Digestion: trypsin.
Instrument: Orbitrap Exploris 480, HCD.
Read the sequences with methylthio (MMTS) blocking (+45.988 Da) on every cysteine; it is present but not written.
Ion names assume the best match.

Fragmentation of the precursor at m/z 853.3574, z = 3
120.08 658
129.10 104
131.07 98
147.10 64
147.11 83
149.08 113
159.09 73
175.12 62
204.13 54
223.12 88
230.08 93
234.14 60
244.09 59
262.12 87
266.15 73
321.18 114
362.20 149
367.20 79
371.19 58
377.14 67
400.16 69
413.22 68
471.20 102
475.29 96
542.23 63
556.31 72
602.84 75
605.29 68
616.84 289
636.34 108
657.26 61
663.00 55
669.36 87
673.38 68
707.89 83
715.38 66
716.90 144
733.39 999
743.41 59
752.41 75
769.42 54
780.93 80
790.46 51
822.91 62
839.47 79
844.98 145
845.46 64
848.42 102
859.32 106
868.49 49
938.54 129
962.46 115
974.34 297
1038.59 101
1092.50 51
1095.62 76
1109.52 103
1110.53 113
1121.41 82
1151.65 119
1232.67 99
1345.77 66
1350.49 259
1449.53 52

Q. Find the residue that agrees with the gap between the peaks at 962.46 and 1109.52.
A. A difference of 147.06 is observed; it matches phenylalanine (F), residue mass 147.07.

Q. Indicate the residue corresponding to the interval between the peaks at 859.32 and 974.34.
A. The residue matching the gap of 115.02 is aspartate (D), residue mass 115.03.

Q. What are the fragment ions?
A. 147.11 = y1 +K, 234.14 = y2 +S, 321.18 = y3 +S, 636.34 = y6 +PAF, 733.39 = y7 +P, 367.20 = y7^2, 848.42 = y8 +D, 962.46 = y9 +N, 1109.52 = y10 +F, 400.16 = b3 +FDH, 471.20 = b4 +A, 542.23 = b5 +A, 657.26 = b6 +D, 859.32 = b8 +SD, 974.34 = b9 +D, 1121.41 = b10 +F, 1350.49 = b13 +GGD, 1449.53 = b14 +V, 129.10 = y1-18, 715.38 = y7-18, 1092.50 = y10-17, 230.08 = internal ND, 262.12 = internal FN, 266.15 = internal PPA, 377.14 = internal FND, 413.22 = internal PPAF, 120.08 = immonium F, 1110.53 = y10 M+1

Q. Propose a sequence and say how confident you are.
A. FDHAADSDDFGGDVFNDPPAFSSK
Conf.: almost certain

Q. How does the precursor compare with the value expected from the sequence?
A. The m/z should be 853.3629 in theory, so the error is -6.5 ppm.

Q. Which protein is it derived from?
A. Uncharacterized protein (AXG93_48s1110, A0A176VWI1), residues 914 to 937 (shared; other genes: 1).

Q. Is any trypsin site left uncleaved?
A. No site was missed.

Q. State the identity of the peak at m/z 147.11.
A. The ion at m/z 147.11 is y1, corresponding to the last residue (K), charge 1+.